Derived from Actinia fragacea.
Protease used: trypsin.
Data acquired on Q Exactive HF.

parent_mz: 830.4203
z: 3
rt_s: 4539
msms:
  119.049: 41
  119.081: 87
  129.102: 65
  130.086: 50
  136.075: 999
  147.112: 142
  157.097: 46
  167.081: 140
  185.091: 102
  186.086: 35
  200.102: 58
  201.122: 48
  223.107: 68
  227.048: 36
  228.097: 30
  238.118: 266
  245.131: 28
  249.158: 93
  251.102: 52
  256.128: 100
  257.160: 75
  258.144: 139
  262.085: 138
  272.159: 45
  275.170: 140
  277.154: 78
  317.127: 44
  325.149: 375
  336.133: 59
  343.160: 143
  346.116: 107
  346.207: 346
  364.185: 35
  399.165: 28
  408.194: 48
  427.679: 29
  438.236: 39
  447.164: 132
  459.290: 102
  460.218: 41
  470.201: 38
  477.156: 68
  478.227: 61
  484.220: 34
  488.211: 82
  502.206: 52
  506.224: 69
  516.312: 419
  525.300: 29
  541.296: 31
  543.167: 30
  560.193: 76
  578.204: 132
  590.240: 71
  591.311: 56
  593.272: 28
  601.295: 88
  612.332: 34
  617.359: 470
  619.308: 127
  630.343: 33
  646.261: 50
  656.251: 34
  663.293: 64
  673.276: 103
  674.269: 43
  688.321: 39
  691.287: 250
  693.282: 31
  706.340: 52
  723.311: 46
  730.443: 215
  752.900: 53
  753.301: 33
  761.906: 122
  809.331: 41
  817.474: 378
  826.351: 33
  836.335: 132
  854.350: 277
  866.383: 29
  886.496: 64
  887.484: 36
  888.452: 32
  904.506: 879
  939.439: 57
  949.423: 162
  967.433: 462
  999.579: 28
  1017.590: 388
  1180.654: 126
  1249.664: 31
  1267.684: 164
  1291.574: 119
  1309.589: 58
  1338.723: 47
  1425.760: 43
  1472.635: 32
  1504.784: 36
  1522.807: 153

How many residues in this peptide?
A total of 23 residues.

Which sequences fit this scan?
{"TC[Carbamidomethyl]GQMIYLPSASYLSSLTGLAQK": 0.99}

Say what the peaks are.
y1-H2O (129.102) | y1-NH3 (130.086) | imm(Y) (136.075) | y1 (147.112) | int. PS-CO (157.097) | int. PS-H2O (167.081) | int. PS (185.091) | int. GQ (186.086) | int. AQ (200.102) | int. LS (201.122) | int. SY-CO (223.107) | int. PSA-H2O (238.118) | int. MI (245.131) | int. IY-CO (249.158) | int. SY (251.102) | int. PSA (256.128) | y2-H2O (257.160) | y2-NH3 (258.144) | b2 (262.085) | int. LTG (272.159) | y2 (275.170) | int. IY (277.154) | int. GQM (317.127) | int. PSAS (343.160) | int. C[Carbamidomethyl]GQ (346.116) | y3 (346.207) | int. SYL (364.185) | int. MIY (408.194) | b4 (447.164) | y4 (459.290) | int. C[Carbamidomethyl]GQM (477.156) | int. PSASY (506.224) | y5 (516.312) | b5-H2O (560.193) | b5 (578.204) | y6 (617.359) | int. PSASYL (619.308) | a6 (663.293) | b6-H2O (673.276) | b6 (691.287) | y7 (730.443) | y15-H2O++ (752.900) | y15++ (761.906) | y8 (817.474) | a7 (826.351) | b7-H2O (836.335) | b7 (854.350) | y9-H2O (886.496) | y9-NH3 (887.484) | y9 (904.506) | a8 (939.439) | b8-H2O (949.423) | b8 (967.433) | y10-H2O (999.579) | y10 (1017.590) | y11 (1180.654) | y12-H2O (1249.664) | y12 (1267.684) | b12-H2O (1291.574) | b12 (1309.589) | y13 (1338.723) | y14 (1425.760) | y15-H2O (1504.784) | y15 (1522.807)

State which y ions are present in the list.
y1, y2, y3, y4, y5, y6, y7, y8, y9, y10, y11, y12, y13, y14 and y15.

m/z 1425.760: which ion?
m/z 1425.760, ion y14, the last 14 residues (SASYLSSLTGLAQK), charge 1+.

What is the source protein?
Hemicentin-2-like (LOC116292694, A0A6P8HTE5, Actinia tenebrosa), residues 310 to 332.

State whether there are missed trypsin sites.
None were missed.